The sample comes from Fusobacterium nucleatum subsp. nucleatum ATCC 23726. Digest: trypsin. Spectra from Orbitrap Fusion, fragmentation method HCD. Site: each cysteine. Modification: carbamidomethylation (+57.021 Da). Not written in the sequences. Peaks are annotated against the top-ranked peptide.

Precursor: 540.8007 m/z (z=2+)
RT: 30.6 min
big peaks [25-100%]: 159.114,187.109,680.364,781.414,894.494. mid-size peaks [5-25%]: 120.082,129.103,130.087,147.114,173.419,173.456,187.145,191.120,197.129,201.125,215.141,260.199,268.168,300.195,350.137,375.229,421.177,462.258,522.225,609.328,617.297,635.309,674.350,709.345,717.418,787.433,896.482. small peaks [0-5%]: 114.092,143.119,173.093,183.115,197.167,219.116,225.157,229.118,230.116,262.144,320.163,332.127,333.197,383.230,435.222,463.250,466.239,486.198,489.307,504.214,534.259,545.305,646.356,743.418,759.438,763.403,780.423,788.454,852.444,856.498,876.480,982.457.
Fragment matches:
159.11 a(2)
781.41 y(7)
187.11 b(2)
894.49 y(8)
680.36 y(6)
260.20 y(2)
609.33 y(5)
462.26 y(4)
147.11 y(1)
120.08 immonium F
215.14 internal-IT
350.14 internal-FSN(deam)
187.15 internal-IT-CO
129.10 y(1)-H2O
201.13 internal-N(deam)I-CO
421.18 internal-AFSN(deam)
191.12 internal-AF-CO
375.23 y(3)
197.13 internal-IT-H2O
130.09 y(1)-NH3
300.20 b(3)
229.12 internal-N(deam)I
763.40 y(7)-H2O
876.48 y(8)-H2O
320.16 internal-TAF
219.12 internal-AF
383.23 b(4)-H2O
173.09 internal-TA
332.13 internal-FSN(deam)-H2O
First choice: SVITAFSN(deam)IK, probability 99%
Modifications: deamidation on N8
Formula: C49H81N11O16
Precursor mass error: +0.5 ppm
Share of listed intensity explained: 72%
Bonds covered: 8 of 9
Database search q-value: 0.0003
Protein: Acetyl-CoA C-acetyltransferase (atoB, D5RE94)
Position in protein: 94-103
Species: Fusobacterium nucleatum